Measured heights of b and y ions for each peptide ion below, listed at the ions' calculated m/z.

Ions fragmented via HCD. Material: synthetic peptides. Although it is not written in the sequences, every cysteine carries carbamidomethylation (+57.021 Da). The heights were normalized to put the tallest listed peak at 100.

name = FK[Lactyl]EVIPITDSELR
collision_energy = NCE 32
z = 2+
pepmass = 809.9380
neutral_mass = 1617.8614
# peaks
175.119; 12 y1
288.203; 4 y2
348.192; 38 b2
417.246; 1 y3
465.748; 2 y8++
477.234; 40 b3
504.278; 15 y4
558.303; 1 b9++
576.303; 27 b4
619.305; 1 y5
636.346; 1 y11++
666.340; 2 b11++
689.387; 3 b5
720.352; 3 y6
786.440; 1 b6
833.436; 2 y7
899.524; 1 b7
930.489; 100 y8
1043.573; 19 y9
1115.598; 1 b9
1142.642; 17 y10
1202.630; 2 b10
1271.684; 24 y11

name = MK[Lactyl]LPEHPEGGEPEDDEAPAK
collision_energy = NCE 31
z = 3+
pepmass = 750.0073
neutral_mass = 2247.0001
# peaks
147.113; 30 y1
218.150; 5 y2
258.145; 5 y5++
315.203; 67 y3
332.164; 100 b2
373.172; 4 y7++
386.240; 26 y4
404.705; 4 b6++
445.248; 29 b3
486.219; 25 y9++
515.282; 14 y5
517.752; 3 b8++
546.263; 1 b9++
550.741; 2 y10++
574.774; 3 b10++
630.309; 29 y6
639.295; 6 b11++
671.343; 5 b5
720.810; 9 y14++
745.336; 11 y7
752.343; 1 b13++
789.339; 18 y15++
808.402; 13 b6
853.861; 2 y16++
867.370; 2 b15++
874.379; 4 y8
902.387; 64 y17++
958.929; 79 y18++
967.410; 1 b17++
971.432; 32 y9
1051.455; 3 b19++
1058.987; 9 y19++
1148.541; 2 b10
1214.517; 5 y12
1277.583; 7 b11
1343.560; 6 y13
1440.613; 31 y14
1577.671; 1 y15
1803.767; 1 y17

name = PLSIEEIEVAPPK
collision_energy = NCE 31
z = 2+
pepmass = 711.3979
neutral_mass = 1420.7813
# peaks
147.113; 12 y1
211.144; 35 b2
244.166; 25 y2
298.176; 33 b3
341.218; 100 y3
377.229; 1 y7++
411.260; 5 b4
412.255; 15 y4
511.324; 4 y5
640.366; 5 y6
669.345; 8 b6
753.451; 5 y7
782.429; 6 b7
882.493; 11 y8
911.472; 6 b8
1010.540; 1 b9
1011.536; 24 y9
1081.578; 3 b10
1124.620; 8 y10
1211.652; 26 y11
1324.736; 5 y12

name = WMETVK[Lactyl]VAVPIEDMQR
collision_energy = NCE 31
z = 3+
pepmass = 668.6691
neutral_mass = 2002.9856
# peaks
175.119; 20 y1
318.127; 7 b2
339.647; 1 y5++
424.205; 30 b6++
434.218; 12 y3
444.716; 37 y7++
447.170; 1 b3
509.257; 7 b8++
548.217; 5 b4
549.245; 17 y4
607.318; 2 b10++
647.286; 10 b5
678.288; 24 y5
728.381; 4 b12++
791.372; 18 y6
847.402; 12 b6
888.424; 100 y7
946.470; 3 b7
987.493; 13 y8
1017.507; 2 b8

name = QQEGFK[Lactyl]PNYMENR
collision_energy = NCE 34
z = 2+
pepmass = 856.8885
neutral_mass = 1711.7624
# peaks
175.119; 8 y1
257.124; 5 b2
289.162; 10 y2
386.167; 2 b3
418.204; 5 y3
443.188; 1 b4
462.206; 2 y7++
549.245; 6 y4
562.264; 2 y8++
590.257; 2 b5
712.308; 5 y5
826.351; 3 y6
923.404; 100 y7
1123.520; 21 y8
1270.589; 5 y9
1327.610; 20 y10
1456.653; 20 y11

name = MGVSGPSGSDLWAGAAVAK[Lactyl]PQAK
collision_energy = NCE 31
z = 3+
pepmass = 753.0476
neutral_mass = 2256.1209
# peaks
147.113; 41 y1
189.069; 7 b2
218.150; 32 y2
222.134; 1 y4++
288.138; 14 b3
346.208; 6 y3
357.711; 3 y6++
407.245; 13 y7++
432.191; 2 b5
442.764; 2 y8++
443.261; 100 y4
529.244; 9 b6
616.276; 6 b7
643.377; 41 y5
714.414; 51 y6
760.329; 11 b9
813.483; 33 y7
821.433; 1 y16++
875.356; 3 b10
884.520; 27 y8
955.557; 12 y9
988.440; 36 b11
1012.579; 19 y10
1063.547; 1 y22++
1083.616; 11 y11
1174.520; 1 b12
1302.578; 1 b14
1373.615; 2 b15
1444.653; 7 b16
1614.758; 3 b18

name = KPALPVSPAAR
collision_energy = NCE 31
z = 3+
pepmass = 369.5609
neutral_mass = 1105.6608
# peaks
175.119; 88 y1
207.627; 42 y4++
226.155; 4 b2
251.143; 8 y5++
254.168; 33 b5++
297.192; 3 b3
303.702; 1 b6++
317.193; 20 y3
347.218; 5 b7++
410.276; 74 b4
414.246; 100 y4
501.278; 54 y5
507.329; 19 b5
600.346; 7 y6
606.397; 36 b6
693.429; 10 b7
697.399; 1 y7

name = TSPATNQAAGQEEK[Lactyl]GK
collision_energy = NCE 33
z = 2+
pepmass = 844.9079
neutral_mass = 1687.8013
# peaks
147.113; 100 y1
189.087; 32 b2
286.140; 24 b3
357.177; 19 b4
458.225; 12 b5
790.394; 48 y6
847.416; 63 y7
989.490; 18 y9

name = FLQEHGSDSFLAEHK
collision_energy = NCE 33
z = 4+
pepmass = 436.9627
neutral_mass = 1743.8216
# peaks
147.113; 24 y1
162.089; 14 y4+++
207.111; 100 y3++
242.629; 3 y4++
261.160; 9 b2
284.172; 46 y2
299.171; 4 y5++
372.706; 3 y6++
413.214; 11 y3
457.704; 4 b8++
484.251; 69 y4
597.336; 36 y5
614.291; 2 y11++
655.320; 3 b5
744.404; 6 y6
914.400; 12 b8
1001.432; 16 b9
1090.516; 5 y10

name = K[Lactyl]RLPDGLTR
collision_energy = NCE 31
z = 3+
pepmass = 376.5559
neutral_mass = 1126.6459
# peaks
138.587; 1 y2++
175.119; 67 y1
179.116; 11 b2++
223.640; 1 y4++
235.658; 4 b3++
276.167; 87 y2
284.184; 6 b4++
329.680; 25 y6++
341.698; 11 b5++
357.224; 51 b2
370.208; 8 b6++
389.251; 11 y3
446.272; 87 y4
464.272; 11 y8++
470.309; 100 b3
561.299; 61 y5
658.352; 13 y6
682.388; 10 b5
739.410; 18 b6

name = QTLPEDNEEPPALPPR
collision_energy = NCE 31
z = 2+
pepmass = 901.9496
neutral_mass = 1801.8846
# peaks
175.119; 19 y1
230.114; 45 b2
272.172; 6 y2
343.198; 25 b3
369.224; 100 y3
482.309; 13 y4
503.272; 1 y9++
553.346; 4 y5
569.293; 2 b5
650.398; 13 y6
682.328; 1 y12++
684.320; 1 b6
730.854; 16 y13++
747.451; 87 y7
787.396; 4 y14++
876.494; 12 y8
927.405; 1 b8
1005.536; 7 y9
1056.448; 2 b9
1119.579; 15 y10
1234.606; 12 y11
1363.649; 5 y12
1434.675; 2 b13
1460.702; 49 y13
1531.728; 1 b14
1573.786; 1 y14

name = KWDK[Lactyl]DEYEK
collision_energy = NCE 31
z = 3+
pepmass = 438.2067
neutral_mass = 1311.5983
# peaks
147.113; 48 y1
158.094; 6 b2++
220.113; 2 y3++
276.155; 13 y2
284.634; 1 y4++
315.182; 12 b2
315.666; 3 b4++
342.148; 2 y5++
373.179; 6 b5++
430.208; 22 b3
439.219; 100 y3
499.719; 1 y7++
568.261; 10 y4
630.325; 9 b4
683.288; 12 y5
745.352; 5 b5
874.394; 3 b6
883.404; 1 y6
1037.457; 1 b7

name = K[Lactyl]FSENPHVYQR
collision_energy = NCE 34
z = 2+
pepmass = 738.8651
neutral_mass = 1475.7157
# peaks
175.119; 39 y1
303.178; 9 y2
348.192; 52 b2
351.688; 9 y5++
400.214; 12 y6++
435.224; 24 b3
466.241; 51 y3
565.309; 17 y4
702.368; 17 y5
799.421; 100 y6
913.464; 34 y7
1042.506; 17 y8
1129.538; 87 y9
1276.607; 23 y10

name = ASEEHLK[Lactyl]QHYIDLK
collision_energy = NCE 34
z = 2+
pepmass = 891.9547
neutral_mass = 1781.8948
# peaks
147.113; 36 y1
159.076; 6 b2
260.197; 75 y2
288.119; 6 b3
375.224; 48 y3
417.162; 5 b4
488.308; 26 y4
498.243; 2 b8++
554.221; 59 b5
566.773; 52 b9++
615.348; 2 y9++
648.304; 38 b10++
651.371; 24 y5
667.305; 46 b6
683.878; 23 y10++
704.846; 10 b11++
748.399; 4 y11++
762.360; 100 b12++
788.430; 26 y6
812.920; 5 y12++
818.902; 6 b13++
856.436; 4 y13++
867.421; 44 b7
916.489; 12 y7
995.479; 47 b8
1116.605; 42 y8
1132.538; 30 b9
1229.689; 30 y9
1295.601; 22 b10
1366.748; 13 y10
1408.686; 13 b11
1495.790; 3 y11
1523.713; 28 b12
1624.833; 2 y12
1636.797; 1 b13